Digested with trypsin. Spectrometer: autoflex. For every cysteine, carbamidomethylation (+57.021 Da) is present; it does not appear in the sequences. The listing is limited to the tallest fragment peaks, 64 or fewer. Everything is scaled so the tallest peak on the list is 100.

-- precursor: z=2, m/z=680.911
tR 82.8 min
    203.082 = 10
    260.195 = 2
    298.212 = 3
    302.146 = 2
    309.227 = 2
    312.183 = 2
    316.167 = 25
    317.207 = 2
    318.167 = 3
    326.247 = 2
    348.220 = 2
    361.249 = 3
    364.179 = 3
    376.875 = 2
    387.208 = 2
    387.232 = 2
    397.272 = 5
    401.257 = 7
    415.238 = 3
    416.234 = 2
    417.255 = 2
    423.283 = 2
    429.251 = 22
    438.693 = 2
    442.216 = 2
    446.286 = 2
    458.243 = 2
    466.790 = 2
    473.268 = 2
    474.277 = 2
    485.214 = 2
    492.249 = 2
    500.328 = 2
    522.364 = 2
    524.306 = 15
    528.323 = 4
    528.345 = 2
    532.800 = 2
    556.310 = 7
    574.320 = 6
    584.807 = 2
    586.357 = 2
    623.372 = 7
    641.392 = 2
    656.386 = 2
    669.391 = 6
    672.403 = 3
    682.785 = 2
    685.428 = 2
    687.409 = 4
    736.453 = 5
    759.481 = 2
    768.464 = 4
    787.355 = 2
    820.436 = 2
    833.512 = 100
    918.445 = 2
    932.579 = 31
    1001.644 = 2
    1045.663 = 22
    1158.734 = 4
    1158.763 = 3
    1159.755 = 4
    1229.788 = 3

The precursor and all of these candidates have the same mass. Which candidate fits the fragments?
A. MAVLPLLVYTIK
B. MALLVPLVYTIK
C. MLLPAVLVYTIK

Candidate B, MALLVPLVYTIK. A count of matched b and y ions gives 9 for A, 16 for B and 6 for C.

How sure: 0.99
Matched peaks: 833.512: y7 | 932.579: y8 | 316.167: b3 | 429.251: b4 | 1045.663: y9 | 524.306: y4 | 203.082: b2 | 401.257: a4 | 623.372: y5 | 574.320: int. PLVYT | 736.453: y6 | 528.323: b5 | 687.409: int. PLVYTI | 1229.788: y11 | 361.249: y3 | 298.212: int. ALL | 1158.763: y10 | 672.403: prec-NH3²⁺ | 260.195: y2 | 500.328: a5 | 466.790: y8²⁺ | 417.255: y7²⁺